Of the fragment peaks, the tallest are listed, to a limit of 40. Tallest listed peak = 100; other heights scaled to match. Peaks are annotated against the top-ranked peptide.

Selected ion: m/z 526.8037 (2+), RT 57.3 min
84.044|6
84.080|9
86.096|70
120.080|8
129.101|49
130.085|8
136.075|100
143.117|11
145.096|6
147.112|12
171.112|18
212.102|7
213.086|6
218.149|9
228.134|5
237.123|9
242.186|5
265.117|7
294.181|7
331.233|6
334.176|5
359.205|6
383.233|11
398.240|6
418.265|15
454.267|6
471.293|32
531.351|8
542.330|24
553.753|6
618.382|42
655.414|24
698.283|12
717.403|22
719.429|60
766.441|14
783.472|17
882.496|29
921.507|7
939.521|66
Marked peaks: y1 +K (147.11), y2 +A (218.15), y3 +L (331.23), y4 +S (418.27), y5 +L (531.35), y6 +S (618.38), y7 +T (719.43), y8 +Y (882.50), y9 +G (939.52), b2 +LG (171.11), b3 +Y (334.18), y1-H2O (129.10), y1-NH3 (130.09), y9-H2O (921.51), a2 (143.12), int YT-CO (237.12), int YT (265.12), K-NH3 immonium (84.08), L/I immonium (86.10), Y immonium (136.08)
Peptide matches:
1) LGYTSLSLAK (confident, 99%)
Mods: none
Molecular formula: C48H81N11O15
Monoisotopic mass: 1051.5914 Da
Precursor mass error: +1.4 ppm
Explained intensity: 70%
Protein match: Dolichyl-diphosphooligosaccharide--protein glycosyltransferase 48 kDa subunit (KIW84_074332, A0A9D4VS27)
Position in protein: 380-389
Looks chimeric with: IGVQLAPNIK (2+, m/z 526.83): b4 (398.24), y4 (471.29), y5 (542.33), y6 (655.41), y7 (783.47)

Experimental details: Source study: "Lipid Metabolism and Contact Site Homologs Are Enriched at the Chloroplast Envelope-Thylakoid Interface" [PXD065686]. The sample derives from Lathyrus oleraceus. The sample: material: chloroplast membrane fraction; extract: sucrose gradient membrane fraction, in-gel tryptic digest. Digestion protease: trypsin. Source instrument: Orbitrap Eclipse.